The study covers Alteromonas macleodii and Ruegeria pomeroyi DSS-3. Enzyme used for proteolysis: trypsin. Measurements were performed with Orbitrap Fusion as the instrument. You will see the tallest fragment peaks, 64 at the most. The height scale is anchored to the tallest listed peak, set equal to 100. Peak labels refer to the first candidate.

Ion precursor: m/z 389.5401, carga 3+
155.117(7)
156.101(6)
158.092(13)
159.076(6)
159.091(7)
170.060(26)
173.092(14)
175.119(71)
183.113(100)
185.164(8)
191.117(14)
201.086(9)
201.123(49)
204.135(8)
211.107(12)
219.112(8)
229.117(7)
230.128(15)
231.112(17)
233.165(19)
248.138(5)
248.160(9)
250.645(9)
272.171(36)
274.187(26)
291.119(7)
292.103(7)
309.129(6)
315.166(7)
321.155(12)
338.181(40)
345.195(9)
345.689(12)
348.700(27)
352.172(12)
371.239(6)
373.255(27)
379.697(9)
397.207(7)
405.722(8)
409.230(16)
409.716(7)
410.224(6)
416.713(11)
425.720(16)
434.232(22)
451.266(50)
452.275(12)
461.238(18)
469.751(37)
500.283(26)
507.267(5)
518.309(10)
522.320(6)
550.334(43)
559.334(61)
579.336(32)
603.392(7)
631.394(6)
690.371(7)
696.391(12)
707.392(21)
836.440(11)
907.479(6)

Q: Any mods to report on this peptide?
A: None to report.

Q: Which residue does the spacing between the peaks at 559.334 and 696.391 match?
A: The residue mass of histidine (H) is 137.059, which matches the gap of 137.057.

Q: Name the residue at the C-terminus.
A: Arginine (R).

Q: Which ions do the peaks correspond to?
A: 158.092 is y1-NH3, 159.091 is immonium W, 175.119 is y1, 201.123 is a2, 211.107 is b2-H2O, 229.117 is b2, 274.187 is y2, 309.129 is internal GNH, 348.700 is y5²⁺, 373.255 is y3, 397.207 is y6-NH3²⁺, 405.722 is y6²⁺, 425.720 is y7-NH3²⁺, 434.232 is y7²⁺, 461.238 is y8-NH3²⁺, 469.751 is y8²⁺, 559.334 is y4, 696.391 is y5

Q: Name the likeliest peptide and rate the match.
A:
#1 EVAGNHWVVR (99%)

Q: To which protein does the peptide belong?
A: ABC transporter, permease protein (SPO0433, Q5LWA9, Ruegeria pomeroyi), residues 562 to 571.

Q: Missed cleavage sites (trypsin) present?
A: None.